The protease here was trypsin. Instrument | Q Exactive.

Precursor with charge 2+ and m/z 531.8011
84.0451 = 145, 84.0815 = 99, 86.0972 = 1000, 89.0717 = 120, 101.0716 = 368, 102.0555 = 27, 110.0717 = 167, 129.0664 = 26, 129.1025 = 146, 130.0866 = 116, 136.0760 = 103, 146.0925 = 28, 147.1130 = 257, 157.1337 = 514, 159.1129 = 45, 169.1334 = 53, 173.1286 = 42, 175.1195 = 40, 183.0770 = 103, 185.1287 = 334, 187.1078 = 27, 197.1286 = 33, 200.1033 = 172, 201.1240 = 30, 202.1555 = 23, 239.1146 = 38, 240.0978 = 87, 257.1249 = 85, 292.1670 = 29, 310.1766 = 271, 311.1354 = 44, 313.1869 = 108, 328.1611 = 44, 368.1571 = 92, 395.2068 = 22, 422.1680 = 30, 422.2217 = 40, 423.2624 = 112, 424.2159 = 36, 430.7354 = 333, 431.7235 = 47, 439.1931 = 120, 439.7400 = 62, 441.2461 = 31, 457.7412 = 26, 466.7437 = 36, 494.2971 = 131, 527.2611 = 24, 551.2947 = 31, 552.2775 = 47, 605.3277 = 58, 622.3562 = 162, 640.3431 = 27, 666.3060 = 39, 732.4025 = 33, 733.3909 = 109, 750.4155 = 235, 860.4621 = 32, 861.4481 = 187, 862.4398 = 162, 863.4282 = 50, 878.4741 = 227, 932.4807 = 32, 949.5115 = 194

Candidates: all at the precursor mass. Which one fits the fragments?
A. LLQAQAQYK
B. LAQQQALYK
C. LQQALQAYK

B, namely LAQQQALYK.

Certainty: 99%
Assigned peaks: 84.05: immonium Q-NH3 | 84.08: immonium K-NH3 | 86.10: immonium L/I | 101.07: immonium Q | 129.10: y1-H2O | 130.09: y1-NH3 | 136.08: immonium Y | 147.11: y1 | 157.13: a2 | 185.13: b2 | 200.10: int(AQ) | 257.12: int(QQ) | 292.17: y2-H2O | 310.18: y2 | 313.19: b3 | 328.16: int(AQQ) | 423.26: y3 | 424.22: b4-NH3 | 439.74: y7 2+ | 441.25: b4 | 466.74: y8-NH3 2+ | 494.30: y4 | 551.29: b5-H2O | 552.28: b5-NH3 | 605.33: y5-NH3 | 622.36: y5 | 640.34: b6 | 733.39: y6-NH3 | 750.42: y6 | 861.45: y7-NH3 | 862.44: y7-NH3 13C | 878.47: y7 | 932.48: y8-NH3 | 949.51: y8